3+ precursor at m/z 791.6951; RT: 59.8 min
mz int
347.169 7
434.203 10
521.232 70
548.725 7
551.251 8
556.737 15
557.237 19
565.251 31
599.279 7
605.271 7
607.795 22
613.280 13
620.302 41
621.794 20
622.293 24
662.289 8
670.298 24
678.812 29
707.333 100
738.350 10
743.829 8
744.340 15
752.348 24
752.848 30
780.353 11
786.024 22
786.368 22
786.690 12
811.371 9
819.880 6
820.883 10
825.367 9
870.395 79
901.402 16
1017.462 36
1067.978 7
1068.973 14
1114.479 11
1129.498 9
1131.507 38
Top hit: WQKDDLDNNLNFYSVSSDGR, 0.99
Mods: none
Formula: C102H149N29O37
Mass error: -1.5 ppm
Bonds covered: 10 of 19
Neutral mass: 2372.063 Da
Order not fixed by the main ion series: W1-D7, D18-R20
Ion assignments: y3 347.169, y4 434.203, y5 521.232, b9-NH3(2+) 556.737, b9-NH3(2+) iso1 557.237, b9(2+) 565.251, b10-NH3(2+) 613.280, y6 620.302, b10(2+) 621.794, b10(2+) iso1 622.293, b11-NH3(2+) 670.298, b11(2+) 678.812, y7 707.333, b12-NH3(2+) 743.829, b12(2+) 752.348, b12(2+) iso1 752.848, prec-NH3(3+) 786.024, b13-NH3(2+) 825.367, y8 870.395, b7 901.402, y9 1017.462, y10-NH3 1114.479, b9 1129.498, y10 1131.507

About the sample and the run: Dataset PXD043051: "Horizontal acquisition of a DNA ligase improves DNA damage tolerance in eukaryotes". Organism: Adineta vaga. Sample conditions: material: whole animal soluble protein extract. enzyme=trypsin. The mass spectrometer used for acquisition was timsTOF Pro.